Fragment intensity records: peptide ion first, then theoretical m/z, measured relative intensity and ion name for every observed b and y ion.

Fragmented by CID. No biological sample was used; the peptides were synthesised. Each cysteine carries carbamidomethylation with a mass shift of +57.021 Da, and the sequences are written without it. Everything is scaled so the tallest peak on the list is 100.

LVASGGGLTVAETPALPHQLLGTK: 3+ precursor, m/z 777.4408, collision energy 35
284.197 2 b3
371.229 2 b4
428.250 2 b5
447.264 2 y8^2+
485.272 1 b6
542.293 1 b7
587.851 7 y11^2+
638.375 9 y12^2+
655.377 4 b8
702.896 3 y13^2+
738.414 20 y14^2+
756.425 4 b9
787.949 5 y15^2+
838.473 27 y16^2+
855.493 3 b10
893.520 7 y8
895.015 6 y17^2+
923.525 9 y18^2+
926.531 2 b11
952.036 14 y19^2+
980.547 27 y20^2+
1024.063 33 y21^2+
1042.081 1 b22^2+
1055.573 2 b12
1059.581 100 y22^2+
1109.115 1 y23^2+
1174.694 5 y11

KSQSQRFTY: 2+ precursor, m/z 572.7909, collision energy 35
182.081 3 y1
216.134 6 b2
283.129 6 y2
344.193 3 b3
358.196 4 b6^2+
401.198 1 y6^2+
430.197 2 y3
431.730 10 b7^2+
465.227 14 y7^2+
482.254 36 b8^2+
508.743 1 y8^2+
559.283 2 b5
586.298 10 y4
714.357 11 y5
715.385 10 b6
801.389 36 y6
862.453 5 b7
929.448 33 y7
963.501 2 b8
1016.480 100 y8

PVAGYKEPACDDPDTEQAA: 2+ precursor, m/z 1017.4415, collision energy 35
418.193 1 y4
488.250 8 b5
519.241 4 y5
616.345 13 b6
652.285 1 b12^2+
700.811 1 b13^2+
731.321 62 y7
745.388 30 b7
758.325 8 b14^2+
773.820 1 y14^2+
808.849 6 b15^2+
842.441 3 b8
846.348 13 y8
855.352 4 y15^2+
873.370 20 b16^2+
883.862 4 y16^2+
913.478 18 b9
919.381 21 y17^2+
937.399 63 b17^2+
961.375 6 y9
968.915 3 y18^2+
972.918 100 b18^2+
1073.508 11 b10
1121.405 8 y10
1188.535 29 b11
1192.442 2 y11
1289.495 43 y12
1303.562 97 b12
1400.615 2 b13
1418.538 10 y13
1515.642 15 b14
1546.633 7 y14
1616.690 7 b15
1709.696 2 y15
1745.732 12 b16
1766.717 4 y16
1837.755 1 y17

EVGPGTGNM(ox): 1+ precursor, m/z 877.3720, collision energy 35
337.118 2 y3
438.165 3 y4
495.187 1 y5
541.262 2 b6
592.240 45 y6
598.283 1 b7
649.261 100 y7
712.326 5 b8

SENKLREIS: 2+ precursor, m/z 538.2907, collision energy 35
217.082 22 b2
219.134 3 y2
286.656 3 b5^2+
331.125 7 b3
348.177 3 y3
364.706 5 b6^2+
373.232 5 y6^2+
429.227 34 b7^2+
430.253 70 y7^2+
459.220 10 b4
485.769 100 b8^2+
494.775 19 y8^2+
504.278 28 y4
572.304 8 b5
617.362 52 y5
728.405 7 b6
745.457 17 y6
857.448 10 b7
859.500 16 y7
970.532 4 b8

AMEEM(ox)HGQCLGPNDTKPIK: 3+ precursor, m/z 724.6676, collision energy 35
357.250 32 y3
456.761 45 y8^2+
461.170 9 b4
465.676 9 b8^2+
485.345 64 y4
541.814 14 y10^2+
545.691 23 b9^2+
586.392 32 y5
602.233 9 b10^2+
608.205 5 b5
621.829 14 y11^2+
630.744 14 b11^2+
679.270 9 b12^2+
701.419 41 y6
714.369 27 y13^2+
745.264 9 b6
782.899 18 y14^2+
793.805 23 b14^2+
802.286 9 b7
815.462 9 y7
844.329 9 b15^2+
856.416 27 y15^2+
908.377 18 b16^2+
912.515 95 y8
920.938 41 y16^2+
930.344 27 b8
956.903 14 b17^2+
969.536 91 y9
985.459 100 y17^2+
1013.445 32 b18^2+
1050.979 9 y18^2+
1082.620 9 y10
1090.375 14 b9
1203.459 32 b10
1242.651 5 y11
1260.481 27 b11

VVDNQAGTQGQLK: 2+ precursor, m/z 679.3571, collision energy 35
314.171 10 b3
388.255 17 y3
428.214 7 b4
445.277 53 y4
522.775 23 y10^2+
556.273 33 b5
573.336 43 y5
580.289 63 y11^2+
627.310 30 b6
629.823 23 y12^2+
674.383 20 y6
731.405 90 y7
785.379 13 b8
802.442 100 y8
913.437 27 b9
930.500 17 y9
970.459 10 b10
1044.543 10 y10
1098.517 20 b11
1159.570 43 y11
1211.601 30 b12

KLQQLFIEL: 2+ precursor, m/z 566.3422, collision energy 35
242.186 3 b2
261.145 24 y2
370.245 11 b3
374.229 26 y3
379.732 4 b6^2+
436.274 17 b7^2+
498.303 8 b4
500.795 98 b8^2+
521.297 27 y4
611.388 33 b5
634.381 6 y5
758.456 51 b6
762.440 9 y6
871.540 100 b7
890.498 2 y7
1000.583 30 b8

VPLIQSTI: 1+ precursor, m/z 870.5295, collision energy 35
310.213 9 b3
423.297 26 b4
448.240 16 y4
551.355 100 b5
561.324 16 y5
638.387 38 b6
674.408 3 y6
739.435 82 b7
771.461 23 y7

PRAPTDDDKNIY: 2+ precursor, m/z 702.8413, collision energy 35
254.161 2 b2
295.165 1 y2
325.198 2 b3
409.208 1 y3
498.741 9 b9^2+
523.299 3 b5
537.303 5 y4
555.762 30 b10^2+
612.304 100 b11^2+
638.326 17 b6
652.330 8 y5
654.315 1 y11^2+
753.353 19 b7
767.357 6 y6
868.380 16 b8
996.474 17 b9
1080.484 1 y9
1110.517 3 b10
1151.521 2 y10

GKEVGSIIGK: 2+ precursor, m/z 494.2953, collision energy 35
147.113 1 y1
186.124 37 b2
204.134 13 y2
315.166 22 b3
317.218 11 y3
414.235 25 b4
430.302 5 y4
465.785 16 y9^2+
471.256 5 b5
517.334 7 y5
558.288 2 b6
574.356 67 y6
671.372 6 b7
673.424 68 y7
784.456 26 b8
802.467 100 y8
841.478 5 b9

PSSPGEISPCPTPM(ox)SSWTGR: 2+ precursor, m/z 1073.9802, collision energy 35
333.188 2 y3
369.177 2 b4
519.267 8 y4
555.241 8 b6
606.299 5 y5
668.325 16 b7
693.331 7 y6
696.805 2 y12^2+
740.321 3 y13^2+
755.357 14 b8
852.410 2 b9
861.385 1 y15^2+
889.895 2 y16^2+
937.420 37 y8
938.422 100 y17^2+
981.938 30 y18^2+
1012.440 12 b10
1025.454 3 y19^2+
1038.467 3 y9
1135.520 36 y10
1210.541 15 b12
1295.551 6 y11
1392.604 88 y12
1454.629 3 b14
1479.635 71 y13
1541.661 1 b15
1592.720 14 y14
1628.693 2 b16
1721.762 2 y15
1778.784 2 y16
1814.772 1 b17
1875.836 3 y17
1915.820 1 b18
1972.842 1 b19